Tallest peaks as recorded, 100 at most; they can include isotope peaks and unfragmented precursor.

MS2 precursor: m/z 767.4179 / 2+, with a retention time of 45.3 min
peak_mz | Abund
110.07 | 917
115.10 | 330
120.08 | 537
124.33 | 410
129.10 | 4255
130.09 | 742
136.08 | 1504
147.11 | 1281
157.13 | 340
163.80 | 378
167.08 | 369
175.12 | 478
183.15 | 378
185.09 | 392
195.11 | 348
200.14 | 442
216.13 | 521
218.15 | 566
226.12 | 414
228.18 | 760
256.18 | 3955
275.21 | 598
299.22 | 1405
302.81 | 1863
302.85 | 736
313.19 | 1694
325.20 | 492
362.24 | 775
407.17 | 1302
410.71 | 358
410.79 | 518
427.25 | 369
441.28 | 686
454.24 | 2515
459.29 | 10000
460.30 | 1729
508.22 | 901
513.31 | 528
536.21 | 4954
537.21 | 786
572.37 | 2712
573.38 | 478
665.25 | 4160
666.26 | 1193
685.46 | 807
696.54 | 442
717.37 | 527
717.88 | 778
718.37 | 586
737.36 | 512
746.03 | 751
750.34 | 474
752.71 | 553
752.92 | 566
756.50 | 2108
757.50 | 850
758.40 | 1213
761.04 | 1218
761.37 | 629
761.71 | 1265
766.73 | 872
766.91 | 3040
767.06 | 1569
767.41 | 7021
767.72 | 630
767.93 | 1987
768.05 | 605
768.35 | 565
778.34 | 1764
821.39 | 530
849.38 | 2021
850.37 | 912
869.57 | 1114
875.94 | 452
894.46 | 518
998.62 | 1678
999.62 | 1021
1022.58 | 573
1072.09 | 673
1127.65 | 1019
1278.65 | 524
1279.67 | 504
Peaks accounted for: 129.10 -> y1-H2O, 130.09 -> y1-NH3, 147.11 -> y1, 167.08 -> int. PS-H2O, 185.09 -> int. PS, 216.13 -> int. SK, 228.18 -> a2, 256.18 -> b2, 275.21 -> y2, 313.19 -> int. PSK, 362.24 -> y3, 407.17 -> b3, 427.25 -> int. EIAI, 441.28 -> y4-H2O, 459.29 -> y4, 460.30 -> y4 isotope, 508.22 -> a4, 536.21 -> b4, 572.37 -> y5, 573.38 -> y5 isotope, 665.25 -> b5, 666.26 -> b5 isotope, 685.46 -> y6, 750.34 -> a6, 756.50 -> y7, 757.50 -> y7 isotope, 778.34 -> b6, 849.38 -> b7, 869.57 -> y8, 998.62 -> y9, 999.62 -> y9 isotope, 1127.65 -> y10, 1278.65 -> y11
Leading candidate: RVC(+47.98)EEIAIIPSKK
Certainty: very likely
PTMs: trioxidation on C3
Formula: C65H116N18O22S
Calculated monoisotopic mass: 1532.8232 Da
Share of listed intensity explained: 56%
Bonds covered: 11 of 12
From protein: Small ribosomal subunit protein eS17 (Rps17, P63276)
Position in protein: 33-45
Taxon: Mus musculus
Observed mass: 1532.821 Da
Order taken from the database: R1-V2

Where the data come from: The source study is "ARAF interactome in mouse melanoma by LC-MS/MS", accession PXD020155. Species: Mus musculus. The sample: strain: NRAS-mutated mouse melanoma cells; material: cultured melanoma cells; medium: HAM F-12 with 10% fetal bovine serum; extract: anti-ARAF immunoprecipitation, on-bead tryptic digest. Digestion: trypsin. The instrument in this experiment was Q Exactive HF-X; ions were fragmented by HCD.